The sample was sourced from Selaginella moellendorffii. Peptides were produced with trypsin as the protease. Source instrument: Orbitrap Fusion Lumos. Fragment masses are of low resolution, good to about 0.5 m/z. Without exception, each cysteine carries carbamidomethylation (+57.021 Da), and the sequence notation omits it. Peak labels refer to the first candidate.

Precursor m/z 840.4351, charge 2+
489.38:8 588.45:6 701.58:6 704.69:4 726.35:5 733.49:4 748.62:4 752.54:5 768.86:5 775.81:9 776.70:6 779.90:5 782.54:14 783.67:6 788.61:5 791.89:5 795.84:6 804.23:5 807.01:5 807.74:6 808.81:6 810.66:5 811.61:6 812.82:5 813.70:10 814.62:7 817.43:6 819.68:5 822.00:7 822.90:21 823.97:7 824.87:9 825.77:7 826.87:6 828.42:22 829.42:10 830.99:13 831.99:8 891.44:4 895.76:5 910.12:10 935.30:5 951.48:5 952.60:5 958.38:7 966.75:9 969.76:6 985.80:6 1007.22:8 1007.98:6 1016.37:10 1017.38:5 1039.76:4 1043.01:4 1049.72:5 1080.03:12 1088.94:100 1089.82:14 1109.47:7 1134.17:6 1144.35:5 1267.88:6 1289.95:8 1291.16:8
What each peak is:
782.54  y7
783.67  y7 iso1
952.60  y9
Sequence: AIDINNSGISSFTVNK
Reliability: 0.90
Modifications: none
Chemical formula: C72H118N20O26
Precursor error: +1.8 ppm
Bonds covered: 2 of 15
Neutral mass: 1678.856 Da
Order taken from the database: A1-S7, G8-I9, S10-K16